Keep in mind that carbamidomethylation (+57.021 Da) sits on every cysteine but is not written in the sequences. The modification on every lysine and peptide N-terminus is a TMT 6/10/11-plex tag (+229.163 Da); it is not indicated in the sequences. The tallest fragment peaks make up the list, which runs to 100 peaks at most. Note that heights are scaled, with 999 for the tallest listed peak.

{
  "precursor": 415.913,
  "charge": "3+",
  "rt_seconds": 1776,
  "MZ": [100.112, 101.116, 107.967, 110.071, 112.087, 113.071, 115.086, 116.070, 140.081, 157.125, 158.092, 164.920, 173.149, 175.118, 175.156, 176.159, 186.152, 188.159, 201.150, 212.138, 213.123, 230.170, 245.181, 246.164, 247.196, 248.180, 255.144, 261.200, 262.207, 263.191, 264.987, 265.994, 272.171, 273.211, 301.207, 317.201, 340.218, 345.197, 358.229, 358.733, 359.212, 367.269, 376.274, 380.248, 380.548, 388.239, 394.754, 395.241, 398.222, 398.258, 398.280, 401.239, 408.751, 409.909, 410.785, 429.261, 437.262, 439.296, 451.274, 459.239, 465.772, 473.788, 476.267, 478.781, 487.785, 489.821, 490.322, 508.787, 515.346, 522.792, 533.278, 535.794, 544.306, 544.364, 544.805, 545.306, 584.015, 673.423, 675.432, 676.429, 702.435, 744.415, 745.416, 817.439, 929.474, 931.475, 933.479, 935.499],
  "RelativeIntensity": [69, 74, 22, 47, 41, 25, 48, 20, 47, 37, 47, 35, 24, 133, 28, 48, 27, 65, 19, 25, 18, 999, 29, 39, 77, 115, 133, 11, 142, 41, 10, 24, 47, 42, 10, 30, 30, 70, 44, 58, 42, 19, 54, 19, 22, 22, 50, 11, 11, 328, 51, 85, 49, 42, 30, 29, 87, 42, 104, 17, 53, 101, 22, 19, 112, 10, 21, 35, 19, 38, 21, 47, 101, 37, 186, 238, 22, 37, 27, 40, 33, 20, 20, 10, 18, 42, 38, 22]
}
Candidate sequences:
1. DNKGTPR, probability 0.98
Explained intensity: 36%
Backbone bonds with an ion: 6 of 6
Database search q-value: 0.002
Protein: Hexokinase-1 (Hk1, P17710)
Residues: 455-461
Labelled peaks:
* 175.118 = y1
* 272.171 = y2
* 451.274 = y6++
* 345.197 = b1
* 459.239 = b2
* 408.751 = b3++
* 437.262 = b4++
* 487.785 = b5++
* 158.092 = y1-NH3
* 255.144 = y2-NH3
* 478.781 = b5-H2O++
* 317.201 = a1
* 409.909 = precursor-H2O+++
* 112.087 = immonium R-NH3
* 230.170 = cleaved tag

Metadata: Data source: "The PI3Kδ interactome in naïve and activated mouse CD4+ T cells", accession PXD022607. The sample was obtained from Mus musculus. Experimental condition: material: CD4+ T cell blasts; extract: streptavidin affinity purification; mixed: p110δ-AviTag vs control pull-down, unstimulated vs TCR-stimulated. Protein digestion was performed with trypsin. Tandem mass spectra were obtained on Q Exactive Plus by means of HCD fragmentation.